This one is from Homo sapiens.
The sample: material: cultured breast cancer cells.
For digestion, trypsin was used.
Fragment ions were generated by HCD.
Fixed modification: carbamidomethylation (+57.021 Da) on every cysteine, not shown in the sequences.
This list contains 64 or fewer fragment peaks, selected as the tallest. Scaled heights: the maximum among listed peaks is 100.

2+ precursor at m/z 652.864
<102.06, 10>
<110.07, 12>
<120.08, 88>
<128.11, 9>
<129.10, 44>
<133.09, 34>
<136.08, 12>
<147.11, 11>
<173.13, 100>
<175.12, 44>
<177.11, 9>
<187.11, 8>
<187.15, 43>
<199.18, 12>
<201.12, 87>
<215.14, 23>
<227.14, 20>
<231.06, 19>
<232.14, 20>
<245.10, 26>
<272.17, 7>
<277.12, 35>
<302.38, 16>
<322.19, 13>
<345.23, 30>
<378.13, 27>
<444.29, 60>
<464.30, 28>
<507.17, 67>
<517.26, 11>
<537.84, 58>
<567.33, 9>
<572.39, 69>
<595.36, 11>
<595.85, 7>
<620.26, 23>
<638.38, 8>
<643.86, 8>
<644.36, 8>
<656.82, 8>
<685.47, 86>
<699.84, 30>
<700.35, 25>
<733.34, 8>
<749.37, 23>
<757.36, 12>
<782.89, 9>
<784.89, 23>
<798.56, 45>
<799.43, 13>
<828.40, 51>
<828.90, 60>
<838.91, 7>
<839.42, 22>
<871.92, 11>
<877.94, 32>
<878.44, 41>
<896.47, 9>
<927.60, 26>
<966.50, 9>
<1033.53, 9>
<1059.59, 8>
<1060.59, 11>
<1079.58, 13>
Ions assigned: 175.12 y1; 232.14 y2; 345.23 y3; 444.29 y4; 572.39 y5; 685.47 y6; 798.56 y7; 927.60 y8; 464.30 y8^2; 537.84 y9^2; 595.36 y10^2; 231.06 b2; 378.13 b3; 507.17 b4; 620.26 b5; 733.34 b6; 643.86 p-H2O^2; 644.36 p-NH3^2; 277.12 FE internal; 102.06 E immonium; 120.08 F immonium
Top candidate: DDFEILKVIGR (99%)
PTMs: none
Elemental formula: C59H97N15O18
Monoisotopic mass: 1303.7136 Da
Bonds covered: 10 of 10
Precursor neutral mass: 1303.713 Da